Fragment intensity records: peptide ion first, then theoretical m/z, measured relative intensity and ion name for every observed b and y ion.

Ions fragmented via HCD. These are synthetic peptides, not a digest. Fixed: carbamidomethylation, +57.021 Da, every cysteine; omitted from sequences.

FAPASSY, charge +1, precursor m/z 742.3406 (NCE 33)
182.081  22 <y1>
219.113  10 <b2>
269.113  17 <y2>
316.166  15 <b3>
356.145  21 <y3>
387.203  7 <b4>
427.182  5 <y4>
524.235  100 <y5>

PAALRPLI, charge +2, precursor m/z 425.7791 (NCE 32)
132.102  2 <y1>
169.097  20 <b2>
240.134  6 <b3>
255.163  1 <b5²⁺>
303.690  2 <b6²⁺>
342.239  9 <y3>
360.232  2 <b7²⁺>
498.340  6 <y4>
509.319  2 <b5>
611.424  13 <y5>
682.461  70 <y6>
719.456  2 <b7>
753.498  100 <y7>

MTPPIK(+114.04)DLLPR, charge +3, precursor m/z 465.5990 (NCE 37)
136.589  2 <y2²⁺>
175.119  33 <y1>
233.095  37 <b2>
272.172  100 <y2>
385.256  47 <y3>
428.256  5 <y6²⁺>
484.798  6 <y7²⁺>
498.340  82 <y4>
533.324  74 <y8²⁺>
581.851  82 <y9²⁺>
613.367  74 <y5>
855.505  68 <y6>
968.589  34 <y7>
1065.641  83 <y8>

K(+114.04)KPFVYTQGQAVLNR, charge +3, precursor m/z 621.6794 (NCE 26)
175.119  4 <y1>
289.162  11 <y2>
350.709  2 <y6²⁺>
357.719  4 <b5²⁺>
371.240  17 <b2>
379.219  3 <y7²⁺>
402.246  28 <y3>
439.250  12 <b6²⁺>
443.249  7 <y8²⁺>
489.774  20 <b7²⁺>
493.773  8 <y9²⁺>
501.314  32 <y4>
553.803  25 <b8²⁺>
572.352  55 <y5>
575.304  5 <y10²⁺>
582.314  11 <b9²⁺>
615.361  4 <b4>
646.343  11 <b10²⁺>
681.862  16 <b11²⁺>
700.410  22 <y6>
714.430  34 <b5>
731.396  6 <b12²⁺>
746.899  6 <y13²⁺>
757.432  100 <y7>
877.493  29 <b6>
885.490  37 <y8>
978.541  20 <b7>
986.538  18 <y9>
1106.599  5 <b8>
1149.601  6 <y10>
1163.621  3 <b9>

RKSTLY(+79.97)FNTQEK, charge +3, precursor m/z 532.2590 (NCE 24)
147.113  29 <y1>
276.155  22 <y2>
285.203  7 <b2>
293.687  42 <b5²⁺>
372.235  8 <b3>
383.690  17 <y6²⁺>
404.214  12 <y3>
415.202  81 <b6²⁺>
473.283  23 <b4>
488.736  40 <b7²⁺>
505.262  46 <y4>
545.758  33 <b8²⁺>
561.747  52 <y8²⁺>
586.367  25 <b5>
596.282  22 <b9²⁺>
612.271  7 <y9²⁺>
619.305  83 <y5>
660.311  26 <b10²⁺>
724.832  46 <b11²⁺>
766.373  100 <y6>
829.397  20 <b6>
976.465  7 <b7>
1009.403  64 <y7>
1122.487  3 <y8>

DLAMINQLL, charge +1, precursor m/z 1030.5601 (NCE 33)
132.102  3 <y1>
229.118  20 <b2>
245.186  1 <y2>
300.155  100 <b3>
373.245  2 <y3>
431.196  42 <b4>
544.280  12 <b5>
658.323  3 <b6>
786.381  10 <b7>
899.466  3 <b8>

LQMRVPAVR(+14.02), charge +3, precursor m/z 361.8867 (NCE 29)
189.135  28 <y1>
228.650  7 <y4²⁺>
242.150  6 <b2>
265.149  6 <b4²⁺>
288.203  4 <y2>
356.235  5 <y6²⁺>
359.240  11 <y3>
421.755  89 <y7²⁺>
456.293  46 <y4>
485.784  100 <y8²⁺>
529.292  8 <b4>
628.360  2 <b5>

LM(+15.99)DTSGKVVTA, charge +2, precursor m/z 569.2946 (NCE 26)
191.103  92 <y2>
261.127  35 <b2>
290.171  7 <y3>
375.179  2 <b7²⁺>
376.154  20 <b3>
389.239  1 <y4>
424.713  17 <b8²⁺>
474.247  18 <b9²⁺>
477.201  13 <b4>
512.753  15 <y10²⁺>
517.334  2 <y5>
524.771  26 <b10²⁺>
564.233  4 <b5>
574.356  14 <y6>
621.255  3 <b6>
661.388  24 <y7>
749.350  13 <b7>
762.436  22 <y8>
848.418  32 <b8>
877.463  100 <y9>
947.487  68 <b9>
1024.498  9 <y10>
1048.534  3 <b10>